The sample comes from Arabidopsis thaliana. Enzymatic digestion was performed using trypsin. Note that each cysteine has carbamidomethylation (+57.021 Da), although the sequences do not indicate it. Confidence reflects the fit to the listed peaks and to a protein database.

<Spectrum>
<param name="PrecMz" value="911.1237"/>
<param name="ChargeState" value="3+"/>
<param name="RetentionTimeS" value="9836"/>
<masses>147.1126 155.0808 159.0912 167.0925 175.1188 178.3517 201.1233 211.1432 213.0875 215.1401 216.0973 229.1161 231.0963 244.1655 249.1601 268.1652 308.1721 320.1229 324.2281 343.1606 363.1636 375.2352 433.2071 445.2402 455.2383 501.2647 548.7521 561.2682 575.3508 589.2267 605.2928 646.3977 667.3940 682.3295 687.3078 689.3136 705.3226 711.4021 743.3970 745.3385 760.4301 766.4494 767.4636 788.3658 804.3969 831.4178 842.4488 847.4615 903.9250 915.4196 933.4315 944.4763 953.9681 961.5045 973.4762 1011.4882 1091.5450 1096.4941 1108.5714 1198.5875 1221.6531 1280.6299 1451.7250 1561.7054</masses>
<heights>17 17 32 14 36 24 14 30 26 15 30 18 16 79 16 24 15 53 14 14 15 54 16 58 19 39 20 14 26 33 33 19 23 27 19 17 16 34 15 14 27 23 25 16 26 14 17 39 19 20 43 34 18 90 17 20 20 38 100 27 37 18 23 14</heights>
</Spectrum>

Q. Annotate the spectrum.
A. y1 +R 175.1188 | y3 +TV 375.2352 | y5 +SI 575.3508 | y7 +NA 760.4301 | y8 +S 847.4615 | y9 +N 961.5045 | y10 +F 1108.5714 | y11 +L 1221.6531 | b2 +QS 216.0973 | b3 +F 363.1636 | b6 +QDV 705.3226 | b7 +V 804.3969 | b8 +E 933.4315 | b9 +Y 1096.4941 | y7-NH3 743.3970 | y9-NH3 944.4763 | y10-NH3 1091.5450 | b5-NH3 589.2267 | b6-H2O 687.3078 | b8-H2O 915.4196 | int. SI 201.1233 | int. TE-H2O 213.0875 | int. IT 215.1401 | int. VE 229.1161 | int. TE 231.0963 | int. QDV 343.1606

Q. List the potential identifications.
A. QSFQDVVEYLATELFNSNASITVR
Match confidence: near certain
Lower-ranked matches: none

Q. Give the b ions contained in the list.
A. b2, b3, b6, b7, b8 and b9.

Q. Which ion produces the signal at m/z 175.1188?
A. The m/z 175.1188 peak is y1, meaning the last residue (R), charge 1+.

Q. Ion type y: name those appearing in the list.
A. y1, y3, y5, y7, y8, y9, y10 and y11.